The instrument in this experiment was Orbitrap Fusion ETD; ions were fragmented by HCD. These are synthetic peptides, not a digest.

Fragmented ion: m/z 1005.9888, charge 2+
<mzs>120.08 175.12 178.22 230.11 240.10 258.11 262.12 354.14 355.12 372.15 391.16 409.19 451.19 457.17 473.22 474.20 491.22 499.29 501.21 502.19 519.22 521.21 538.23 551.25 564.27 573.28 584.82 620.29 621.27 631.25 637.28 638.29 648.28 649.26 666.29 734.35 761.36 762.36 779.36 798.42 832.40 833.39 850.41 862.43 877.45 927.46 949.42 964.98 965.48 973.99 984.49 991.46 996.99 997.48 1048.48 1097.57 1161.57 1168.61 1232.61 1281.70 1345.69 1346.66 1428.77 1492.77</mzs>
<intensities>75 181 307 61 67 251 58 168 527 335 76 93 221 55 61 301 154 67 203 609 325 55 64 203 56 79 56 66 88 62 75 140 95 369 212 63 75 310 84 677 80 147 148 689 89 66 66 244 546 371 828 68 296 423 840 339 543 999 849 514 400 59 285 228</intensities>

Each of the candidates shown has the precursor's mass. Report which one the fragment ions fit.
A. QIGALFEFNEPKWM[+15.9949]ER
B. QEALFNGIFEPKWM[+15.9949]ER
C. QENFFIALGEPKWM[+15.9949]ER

C fits best.

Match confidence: 0.99
Explained peaks: {"1168.61": "y10-CH4SO+", "1232.61": "y10+", "1048.48": "y8+", "984.49": "y8-CH4SO+", "862.43": "y6+", "798.42": "y6-CH4SO+", "502.19": "b4-NH3+", "1161.57": "y9+", "355.12": "b3-NH3+", "1281.70": "y11-CH4SO+", "997.48": "prec-NH3++", "1345.69": "y11+", "973.99": "prec-CH4SO++", "649.26": "b5-NH3+", "1097.57": "y9-CH4SO+", "372.15": "b3+", "519.22": "b4+", "996.99": "prec-H2O++", "1428.77": "y12-CH4SO+", "258.11": "b2+", "1492.77": "y12+", "666.29": "b5+", "501.21": "b4-H2O+", "175.12": "y1+", "354.14": "b3-H2O+", "491.22": "a4+", "850.41": "b7+", "833.39": "b7-NH3+", "638.29": "a5+", "648.28": "b5-H2O+", "409.19": "int(NFF)", "877.45": "y14++", "779.36": "b6+", "832.40": "b7-H2O+", "573.28": "y4-CH4SO+", "391.16": "int(ENF)", "637.28": "y4+", "120.08": "imm(F)", "761.36": "b6-H2O+", "991.46": "y7+", "240.10": "b2-H2O+", "927.46": "y7-CH4SO+", "538.23": "int(ENFF)", "230.11": "a2+", "262.12": "int(NF)"}